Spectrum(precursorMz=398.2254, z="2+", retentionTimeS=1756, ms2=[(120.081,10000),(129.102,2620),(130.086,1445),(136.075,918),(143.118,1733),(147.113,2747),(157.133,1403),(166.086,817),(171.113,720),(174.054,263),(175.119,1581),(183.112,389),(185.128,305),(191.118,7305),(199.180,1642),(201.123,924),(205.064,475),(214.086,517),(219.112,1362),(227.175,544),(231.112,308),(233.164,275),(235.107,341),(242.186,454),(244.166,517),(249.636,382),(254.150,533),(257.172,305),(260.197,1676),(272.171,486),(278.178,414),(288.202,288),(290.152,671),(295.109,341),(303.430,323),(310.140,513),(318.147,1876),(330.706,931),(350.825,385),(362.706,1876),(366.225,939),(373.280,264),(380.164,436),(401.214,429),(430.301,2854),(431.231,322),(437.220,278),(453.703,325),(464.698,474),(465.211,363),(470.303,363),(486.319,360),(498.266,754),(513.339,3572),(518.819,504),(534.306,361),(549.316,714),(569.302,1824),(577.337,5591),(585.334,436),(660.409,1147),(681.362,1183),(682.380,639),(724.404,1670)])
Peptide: AFM[+15.9949]GLLK [very strong]
Monoisotopic mass: 794.4360 Da
Precursor error: +0.3 ppm
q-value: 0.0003
Organism: Stylophora pistillata
Stretches of unproven order: none
Peak labels: 120.081 is imm. F; 191.118 is a2; 577.337 is y5; 513.339 is y5-CH4SO; 430.301 is y4; 147.113 is y1; 129.102 is y1-H2O; 318.147 is M[+15.9949]GL internal; 362.706 is y6++; 143.118 is GL-CO internal; 260.197 is y2; 724.404 is y6; 199.180 is LL-CO internal; 130.086 is y1-NH3; 219.112 is b2; 660.409 is y6-CH4SO; 366.225 is prec-CH4SO++; 330.706 is y6-CH4SO++; 171.113 is GL internal; 227.175 is LL internal; 205.064 is M[+15.9949]G internal; 242.186 is y2-H2O; 585.334 is b6-CH4SO; 295.109 is FM[+15.9949] internal; 431.231 is M[+15.9949]GLL internal; 373.280 is y3

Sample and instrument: Biological source: Stylophora pistillata. Tissue lysed in 5% SDS buffer with grinding and sonication, reduced (DTT), alkylated (IAA), ethanol-precipitated, digested with trypsin, C18 SPE desalted; label-free LC-MS/MS on Q Exactive HF (P. damicornis) and Orbitrap Fusion Lumos. Sample details: material: whole body tissue; treatment: seawater pCO2 ~940 ppm; time: 62 days; medium: seawater at 28 C; method: Q Exactive HF, label-free. Cleaved with trypsin. These are HCD spectra.